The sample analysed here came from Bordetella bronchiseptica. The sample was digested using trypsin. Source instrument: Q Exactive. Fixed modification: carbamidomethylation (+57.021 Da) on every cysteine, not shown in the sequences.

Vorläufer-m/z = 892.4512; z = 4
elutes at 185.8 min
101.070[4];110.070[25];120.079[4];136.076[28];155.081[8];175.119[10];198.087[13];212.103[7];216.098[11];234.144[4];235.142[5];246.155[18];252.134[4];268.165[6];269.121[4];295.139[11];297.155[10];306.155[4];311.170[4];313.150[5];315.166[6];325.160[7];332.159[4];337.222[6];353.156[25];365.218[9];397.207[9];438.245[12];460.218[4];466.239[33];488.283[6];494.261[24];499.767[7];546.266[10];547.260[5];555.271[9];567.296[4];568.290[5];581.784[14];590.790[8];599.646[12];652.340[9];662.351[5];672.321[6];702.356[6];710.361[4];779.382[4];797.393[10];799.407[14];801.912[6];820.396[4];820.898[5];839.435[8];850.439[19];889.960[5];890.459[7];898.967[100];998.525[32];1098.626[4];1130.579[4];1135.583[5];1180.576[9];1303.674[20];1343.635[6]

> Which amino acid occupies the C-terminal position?
Arginine, R.

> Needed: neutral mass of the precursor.
3565.776 Da, found by subtracting 1.00728 from the m/z and multiplying the difference by 4.

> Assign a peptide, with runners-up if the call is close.
SGAHIPFSPNTAYVNTIPPGLEPAHPGNLELEAR
Confidence: fairly high, 90%

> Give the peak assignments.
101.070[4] unknown;110.070[25] imm(H);120.079[4] imm(F);136.076[28] imm(Y);155.081[8] internal-PG;175.119[10] y1;198.087[13] b3-H2O;212.103[7] internal-PN;216.098[11] b3;234.144[4] unknown;235.142[5] unknown;246.155[18] y2;252.134[4] internal-PPG;268.165[6] internal-PGL;269.121[4] internal-PGN;295.139[11] internal-PNT-H2O;297.155[10] internal-VNT-H2O;306.155[4] internal-PAH;311.170[4] unknown;313.150[5] internal-PNT;315.166[6] internal-VNT;325.160[7] a4;332.159[4] internal-PFS;337.222[6] unknown;353.156[25] b4;365.218[9] internal-IPPG;397.207[9] internal-PGLE;438.245[12] a5;460.218[4] unknown;466.239[33] b5;488.283[6] y4;494.261[24] internal-PPGLE;499.767[7] y9(2+);546.266[10] b11-H2O(2+);547.260[5] unknown;555.271[9] b11(2+);567.296[4] y16(3+);568.290[5] y10(2+);581.784[14] b12-H2O(2+);590.790[8] b12(2+);599.646[12] y17(3+);652.340[9] y12(2+);662.351[5] unknown;672.321[6] b13(2+);702.356[6] unknown;710.361[4] b7;779.382[4] b8-H2O;797.393[10] b8;799.407[14] unknown;801.912[6] y15(2+);820.396[4] b16-H2O(2+);820.898[5] b16-H2O(2+) isotope;839.435[8] unknown;850.439[19] y16(2+);889.960[5] y17-H2O(2+);890.459[7] y17-NH3(2+);898.967[100] y17(2+);998.525[32] y9;1098.626[4] unknown;1130.579[4] unknown;1135.583[5] y10;1180.576[9] b12;1303.674[20] y12;1343.635[6] b13

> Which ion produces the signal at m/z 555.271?
m/z 555.271 corresponds to b11(2+), i.e. the first 11 residues (SGAHIPFSPNT), charge 2+.